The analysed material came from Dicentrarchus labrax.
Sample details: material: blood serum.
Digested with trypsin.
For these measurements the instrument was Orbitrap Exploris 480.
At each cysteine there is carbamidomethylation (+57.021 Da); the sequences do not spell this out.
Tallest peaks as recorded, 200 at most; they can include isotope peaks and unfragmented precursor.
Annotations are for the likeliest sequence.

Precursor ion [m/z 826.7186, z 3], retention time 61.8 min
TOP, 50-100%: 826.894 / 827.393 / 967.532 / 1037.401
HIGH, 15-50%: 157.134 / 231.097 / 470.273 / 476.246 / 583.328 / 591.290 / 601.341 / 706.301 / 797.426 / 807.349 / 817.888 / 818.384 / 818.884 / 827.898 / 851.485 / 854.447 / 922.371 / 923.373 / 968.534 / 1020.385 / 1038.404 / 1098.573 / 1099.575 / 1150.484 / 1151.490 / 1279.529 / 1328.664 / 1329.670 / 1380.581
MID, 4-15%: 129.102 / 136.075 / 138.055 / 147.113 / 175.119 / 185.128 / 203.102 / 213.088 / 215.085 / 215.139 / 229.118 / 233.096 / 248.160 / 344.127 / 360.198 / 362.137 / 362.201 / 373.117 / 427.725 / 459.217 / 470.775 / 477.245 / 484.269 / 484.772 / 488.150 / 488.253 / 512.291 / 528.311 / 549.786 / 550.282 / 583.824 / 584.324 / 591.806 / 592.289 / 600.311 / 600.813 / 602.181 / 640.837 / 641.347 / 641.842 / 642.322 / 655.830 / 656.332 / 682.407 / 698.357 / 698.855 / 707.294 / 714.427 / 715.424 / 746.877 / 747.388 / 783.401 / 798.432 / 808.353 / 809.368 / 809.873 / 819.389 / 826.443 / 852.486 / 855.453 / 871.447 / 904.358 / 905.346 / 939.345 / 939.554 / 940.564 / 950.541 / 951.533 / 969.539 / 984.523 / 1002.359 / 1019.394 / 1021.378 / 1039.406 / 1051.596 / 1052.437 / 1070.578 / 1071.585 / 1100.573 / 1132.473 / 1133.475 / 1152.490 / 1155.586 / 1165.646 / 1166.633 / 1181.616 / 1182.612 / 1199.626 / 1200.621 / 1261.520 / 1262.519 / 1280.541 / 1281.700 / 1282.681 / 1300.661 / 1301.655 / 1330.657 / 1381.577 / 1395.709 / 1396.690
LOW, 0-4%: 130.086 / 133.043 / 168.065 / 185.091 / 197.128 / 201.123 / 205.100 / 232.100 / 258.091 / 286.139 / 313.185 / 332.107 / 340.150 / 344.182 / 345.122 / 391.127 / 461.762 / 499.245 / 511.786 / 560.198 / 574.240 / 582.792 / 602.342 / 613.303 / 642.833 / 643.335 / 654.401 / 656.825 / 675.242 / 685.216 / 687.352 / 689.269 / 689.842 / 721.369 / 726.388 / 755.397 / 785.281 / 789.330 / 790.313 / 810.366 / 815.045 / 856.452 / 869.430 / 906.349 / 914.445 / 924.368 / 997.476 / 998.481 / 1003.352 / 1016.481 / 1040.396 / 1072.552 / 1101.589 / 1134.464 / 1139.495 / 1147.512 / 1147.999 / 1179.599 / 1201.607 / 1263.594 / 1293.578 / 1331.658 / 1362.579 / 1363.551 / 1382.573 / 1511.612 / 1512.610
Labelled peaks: 129.102 y1-H2O | 130.086 y1-NH3 | 147.113 y1 | 157.134 a2 | 185.128 b2 | 201.123 int(ID-CO) | 203.102 int(TE-CO) | 205.100 int(MT-CO) | 213.088 int(TE-H2O) | 215.085 int(MT-H2O) | 229.118 int(ID) | 231.097 int(TE) | 232.100 int(TE) M+1 | 233.096 int(MT) | 248.160 y2 | 286.139 int(DGL) | 313.185 b3 | 332.107 int(DDT) | 344.127 int(MTE-H2O) | 344.182 int(TEI) | 362.137 int(MTE) | 362.201 y3 | 427.725 b8^2 | 459.217 y4-NH3 | 476.246 y4 | 477.245 y4 M+1 | 484.269 b9^2 | 484.772 b9^2 M+1 | 512.291 int(LQNR) | 549.786 b10^2 | 574.240 y5-NH3 | 583.328 b5 | 591.806 b11-NH3^2 | 600.311 b11^2 | 600.813 b11^2 M+1 | 655.830 b12-H2O^2 | 656.332 b12-H2O^2 M+1 | 689.269 y6-NH3 | 706.301 y6 | 721.369 b13^2 | 789.330 y7-H2O | 790.313 y7-NH3 | 797.426 b7 | 798.432 b7 M+1 | 807.349 y7 | 808.353 y7 M+1 | 854.447 b8 | 855.453 b8 M+1 | 856.452 b8 M+2 | 904.358 y8-H2O | 905.346 y8-NH3 | 906.349 y8-NH3 M+1 | 922.371 y8 | 923.373 y8 M+1 | 924.368 y8 M+2 | 967.532 b9 | 968.534 b9 M+1 | 969.539 b9 M+2 | 1019.394 y9-H2O | 1037.401 y9 | 1038.404 y9 M+1 | 1039.406 y9 M+2 | 1070.578 a10 | 1071.585 a10 M+1 | 1098.573 b10 | 1099.575 b10 M+1 | 1100.573 b10 M+2 | 1132.473 y10-H2O | 1147.512 y20^2 | 1150.484 y10 | 1151.490 y10 M+1 | 1152.490 y10 M+2 | 1181.616 b11-H2O | 1182.612 b11-H2O M+1 | 1199.626 b11 | 1200.621 b11 M+1 | 1261.520 y11-H2O | 1262.519 y11-H2O M+1 | 1279.529 y11 | 1280.541 y11 M+1 | 1300.661 a12 | 1301.655 a12 M+1 | 1328.664 b12 | 1329.670 b12 M+1 | 1363.551 y12-NH3 | 1380.581 y12 | 1381.577 y12 M+1 | 1382.573 y12 M+2 | 1511.612 y13 | 1512.610 y13 M+1
Matches:
#1 ALQNRVDGLMTEIDDTDDNNTK (near certain, 99%)
Elemental formula: C99H164N30O42S
Monoisotopic mass: 2477.1340 Da
Bonds covered: 17 of 21
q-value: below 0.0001
Protein match: B30.2/SPRY domain-containing protein (si:ch211-14a17.10, A0A8P4GA14)
Residues: 562-583
Taxon: Dicentrarchus labrax
Residues the ladder does not order: A1-L2, N4-R5, V6-D7